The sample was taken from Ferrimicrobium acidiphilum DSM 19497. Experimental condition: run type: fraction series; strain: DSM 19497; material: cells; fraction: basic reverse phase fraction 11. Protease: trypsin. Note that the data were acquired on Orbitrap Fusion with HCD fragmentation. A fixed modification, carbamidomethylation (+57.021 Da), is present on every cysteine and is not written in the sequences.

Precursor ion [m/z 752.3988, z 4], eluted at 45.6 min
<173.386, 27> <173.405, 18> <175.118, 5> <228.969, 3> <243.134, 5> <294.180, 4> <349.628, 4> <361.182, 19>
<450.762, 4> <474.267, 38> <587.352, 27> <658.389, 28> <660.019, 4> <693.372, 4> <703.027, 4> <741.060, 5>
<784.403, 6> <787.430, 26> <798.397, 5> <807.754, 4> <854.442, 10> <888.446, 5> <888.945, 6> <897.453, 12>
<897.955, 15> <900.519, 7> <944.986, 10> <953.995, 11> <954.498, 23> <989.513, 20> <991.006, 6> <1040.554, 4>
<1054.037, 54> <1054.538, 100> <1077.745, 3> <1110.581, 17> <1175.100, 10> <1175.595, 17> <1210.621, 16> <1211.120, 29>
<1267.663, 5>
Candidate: LGRTELEEESAQLHLSIAELEAILADR
Reliability: probable, 90%
Elemental formula: C129H216N36O46
Bond coverage: 10 of 26
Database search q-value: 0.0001
From protein: DNA topoisomerase (ATP-hydrolyzing) (gyrA, A0A0D8FTI6)
Neutral mass: 3005.566 Da
Annotated peaks: 175.118 -> y1 | 243.134 -> int. EL | 294.180 -> y5^2 | 361.182 -> y3 | 450.762 -> y8^2 | 474.267 -> y4 | 587.352 -> y5 | 658.389 -> y6 | 660.019 -> b18^3 | 703.027 -> b19^3 | 787.430 -> y7 | 888.446 -> b16-H2O^2 | 888.945 -> b16-NH3^2 | 897.453 -> b16^2 | 897.955 -> b16^2+i | 900.519 -> y8 | 944.986 -> b17-H2O^2 | 953.995 -> b17^2 | 954.498 -> b17^2+i | 989.513 -> b18^2 | 1054.037 -> b19^2 | 1054.538 -> b19^2+i | 1110.581 -> b20^2 | 1175.100 -> b21^2 | 1175.595 -> b21^2+i | 1210.621 -> b22^2 | 1211.120 -> b22^2+i